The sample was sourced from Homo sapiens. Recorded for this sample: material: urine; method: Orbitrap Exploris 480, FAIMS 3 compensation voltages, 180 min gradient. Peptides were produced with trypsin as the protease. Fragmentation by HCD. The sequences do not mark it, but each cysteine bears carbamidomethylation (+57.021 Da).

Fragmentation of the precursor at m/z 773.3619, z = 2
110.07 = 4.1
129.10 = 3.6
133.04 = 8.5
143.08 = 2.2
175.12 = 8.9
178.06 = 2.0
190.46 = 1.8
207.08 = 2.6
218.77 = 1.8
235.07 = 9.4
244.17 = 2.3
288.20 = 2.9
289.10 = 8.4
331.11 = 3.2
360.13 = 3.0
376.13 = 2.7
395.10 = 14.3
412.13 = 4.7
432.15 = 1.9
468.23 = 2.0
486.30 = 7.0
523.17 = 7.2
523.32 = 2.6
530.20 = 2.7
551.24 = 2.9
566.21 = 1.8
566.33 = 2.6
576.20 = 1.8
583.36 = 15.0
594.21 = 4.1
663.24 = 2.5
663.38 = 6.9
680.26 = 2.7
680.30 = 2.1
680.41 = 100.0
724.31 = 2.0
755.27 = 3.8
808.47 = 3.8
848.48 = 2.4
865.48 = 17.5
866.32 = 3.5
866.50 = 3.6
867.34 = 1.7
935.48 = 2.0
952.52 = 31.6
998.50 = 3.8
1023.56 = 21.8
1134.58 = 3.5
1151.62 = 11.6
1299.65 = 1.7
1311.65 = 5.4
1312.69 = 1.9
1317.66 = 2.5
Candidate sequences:
#1 M(+15.99)SCQASGQPPPTIR | 99%
Modifications: oxidation on M1; Molecular formula: C62H104N20O22S2; Intensity explained: 82%; Cleavages seen: 11 of 13; From protein: Roundabout homolog 4 (ROBO4, Q8WZ75); Position in protein: 51-64; Taxon: Homo sapiens; Neutral mass: 1544.709 Da; Residues whose order the peaks leave open: M1-S2, P11-T12
Peaks accounted for: imm. C(cam) = 133.04; y1 = 175.12; a2 = 207.08; b2 = 235.07; y2 = 288.20; int CQ = 289.10; int CQA = 360.13; int SCQ = 376.13; b3 = 395.10; y4 = 486.30; b4 = 523.17; b5-CH4SO = 530.20; a5 = 566.21; y5-NH3 = 566.33; b5-H2O = 576.20; y5 = 583.36; b5 = 594.21; y6-NH3 = 663.38; y6 = 680.41; y7 = 808.47; y8 = 865.48; b8 = 866.32; y9 = 952.52; y10 = 1023.56; y11-NH3 = 1134.58; y11 = 1151.62; y12 = 1311.65